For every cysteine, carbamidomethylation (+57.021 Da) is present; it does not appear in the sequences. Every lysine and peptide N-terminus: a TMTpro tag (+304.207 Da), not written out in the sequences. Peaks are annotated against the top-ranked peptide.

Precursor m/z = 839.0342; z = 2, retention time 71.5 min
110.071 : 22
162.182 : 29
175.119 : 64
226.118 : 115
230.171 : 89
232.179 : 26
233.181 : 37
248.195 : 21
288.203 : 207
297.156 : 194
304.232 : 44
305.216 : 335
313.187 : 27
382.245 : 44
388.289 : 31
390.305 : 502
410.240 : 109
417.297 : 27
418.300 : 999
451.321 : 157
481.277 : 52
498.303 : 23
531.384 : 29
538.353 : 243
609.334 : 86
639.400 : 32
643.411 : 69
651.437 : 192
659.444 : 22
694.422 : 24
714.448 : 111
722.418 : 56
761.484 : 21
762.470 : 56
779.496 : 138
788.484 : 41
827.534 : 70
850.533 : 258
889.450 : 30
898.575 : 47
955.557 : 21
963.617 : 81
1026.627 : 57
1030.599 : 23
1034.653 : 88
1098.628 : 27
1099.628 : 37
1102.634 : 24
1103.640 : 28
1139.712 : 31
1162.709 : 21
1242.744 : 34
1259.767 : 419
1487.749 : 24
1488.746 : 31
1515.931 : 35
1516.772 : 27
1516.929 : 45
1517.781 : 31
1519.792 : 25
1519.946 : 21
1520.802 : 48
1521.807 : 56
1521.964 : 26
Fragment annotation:
226.118  internal-PQ
297.156  internal-PQA
305.216  cleaved tag
313.187  internal-QAI
390.305  a1
410.240  internal-PQAI
418.300  b1
451.321  y1
481.277  internal-PQAIA
538.353  y2
609.334  internal-PQAIAQ
643.411  b3
651.437  y3
714.448  b4
761.484  y4-H2O
762.470  y4-NH3
779.496  y4
827.534  b5
850.533  y5
898.575  b6
963.617  y6
1026.627  b7
1034.653  y7
1139.712  b8
1162.709  y8
1242.744  y9-NH3
1259.767  y9
Candidate: IPQAIAQLSK
P(correct): 0.99
Other candidates: nothing close
Calculated monoisotopic mass: 1676.0482 Da; Mass error: +3.4 ppm; Protein match: NADH dehydrogenase [ubiquinone] 1 alpha subcomplex subunit 9, mitochondrial (NDUFA9, Q16795); Precursor neutral mass: 1676.054 Da; Order not shown by the fragments: none

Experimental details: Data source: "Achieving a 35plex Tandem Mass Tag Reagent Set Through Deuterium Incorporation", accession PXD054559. Material from Homo sapiens was analysed. Recorded for this sample: material: cells. Peptides were generated by digestion with trypsin. Fragmentation used: HCD.